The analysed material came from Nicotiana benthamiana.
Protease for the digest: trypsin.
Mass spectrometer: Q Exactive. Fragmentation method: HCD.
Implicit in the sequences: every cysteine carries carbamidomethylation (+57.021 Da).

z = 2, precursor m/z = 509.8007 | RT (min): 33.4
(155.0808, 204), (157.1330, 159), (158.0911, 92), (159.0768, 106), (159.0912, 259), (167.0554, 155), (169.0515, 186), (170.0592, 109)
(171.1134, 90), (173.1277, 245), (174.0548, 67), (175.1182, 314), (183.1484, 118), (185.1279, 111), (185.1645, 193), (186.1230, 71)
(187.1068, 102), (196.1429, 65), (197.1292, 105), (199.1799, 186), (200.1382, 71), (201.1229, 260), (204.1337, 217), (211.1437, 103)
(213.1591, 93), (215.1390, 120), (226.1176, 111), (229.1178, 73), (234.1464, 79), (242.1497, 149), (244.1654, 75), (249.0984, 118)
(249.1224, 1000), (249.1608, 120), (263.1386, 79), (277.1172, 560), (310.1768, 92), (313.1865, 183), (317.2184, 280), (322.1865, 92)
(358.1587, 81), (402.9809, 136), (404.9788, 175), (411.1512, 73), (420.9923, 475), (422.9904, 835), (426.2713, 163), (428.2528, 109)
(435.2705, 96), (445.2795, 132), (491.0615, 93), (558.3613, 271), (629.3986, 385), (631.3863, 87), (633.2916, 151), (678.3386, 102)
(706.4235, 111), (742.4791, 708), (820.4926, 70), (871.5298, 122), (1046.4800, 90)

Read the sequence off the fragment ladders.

The precursor m/z of 509.8007 at charge 2+ translates to a neutral mass of 1017.587 Da.

We read the y series from the C-terminus, starting from water plus a proton (19.018):
y2 204.1337: +185.1159 = tentatively G + K, order unknown
y3 317.2184: +113.0847 = L/I
y4 445.2795: +128.0611 = Q
y5 558.3613: +113.0818 = L/I
y6 629.3986: +71.0373 = A
y7 742.4791: +113.0805 = L/I
y8 871.5298: +129.0507 = E
Whole peptide (MH+) minus the last y ion: 147.06 = F

Together the steps give FELALQL<185.1159>, with each open stretch written as its mass. L stands for leucine or isoleucine, which have the same mass.

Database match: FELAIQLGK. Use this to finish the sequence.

The gap of 185.1159 is GK, calculated 185.116.
Its calculated mass is 1017.586 Da, and the precursor gives 1017.587.

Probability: 0.99
Fragment assignments:
* 249.1224 = a2
* 742.4791 = y7
* 277.1172 = b2
* 629.3986 = y6
* 317.2184 = y3
* 558.3613 = y5
* 204.1337 = y2
* 313.1865 = internal AIQ
* 426.2713 = internal LAIQ
* 445.2795 = y4
* 871.5298 = y8
* 428.2528 = y4-NH3
* 187.1068 = y2-NH3
* 186.1230 = y2-H2O